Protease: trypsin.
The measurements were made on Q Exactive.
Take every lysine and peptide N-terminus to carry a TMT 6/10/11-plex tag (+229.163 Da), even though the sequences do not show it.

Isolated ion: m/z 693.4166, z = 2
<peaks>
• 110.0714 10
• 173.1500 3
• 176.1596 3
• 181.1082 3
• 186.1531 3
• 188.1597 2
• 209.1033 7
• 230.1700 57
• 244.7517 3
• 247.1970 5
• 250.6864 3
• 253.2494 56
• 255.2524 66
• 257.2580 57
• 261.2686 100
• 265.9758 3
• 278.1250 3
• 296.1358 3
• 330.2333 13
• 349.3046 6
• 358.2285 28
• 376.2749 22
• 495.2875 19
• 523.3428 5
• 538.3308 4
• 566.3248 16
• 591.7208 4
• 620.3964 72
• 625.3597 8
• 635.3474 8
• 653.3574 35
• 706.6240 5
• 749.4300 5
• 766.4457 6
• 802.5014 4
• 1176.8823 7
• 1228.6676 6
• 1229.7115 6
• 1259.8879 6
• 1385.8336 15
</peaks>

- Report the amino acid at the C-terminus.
  Residue: lysine (K).

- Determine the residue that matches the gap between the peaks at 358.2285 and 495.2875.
  It works out to 137.0590, which fits histidine (H) (residue mass 137.0589).

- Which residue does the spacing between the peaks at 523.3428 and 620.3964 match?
  A difference of 97.0536 is observed; it matches proline (P), residue mass 97.0528.

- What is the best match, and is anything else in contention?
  {"QHASIPFK": 0.99}

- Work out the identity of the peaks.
  - y(1), 376.2749
- y(2), 523.3428
- y(3), 620.3964
- b(1), 358.2285
- b(2), 495.2875
- b(3), 566.3248
- b(4), 653.3574
- b(5), 766.4457
- y(5)-H2O, 802.5014
- b(4)-H2O, 635.3474
- a(1), 330.2333
- a(3), 538.3308
- a(4), 625.3597
- parent, 1385.8336
- internal HAS-H2O, 278.1250
- internal HAS, 296.1358
- imm. H, 110.0714
- whole tag, 230.1700

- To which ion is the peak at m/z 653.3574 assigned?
  The signal at m/z 653.3574 is annotated b(4): the first 4 residues (QHAS), charge 1+.

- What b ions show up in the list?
  b1, b2, b3, b4 and b5.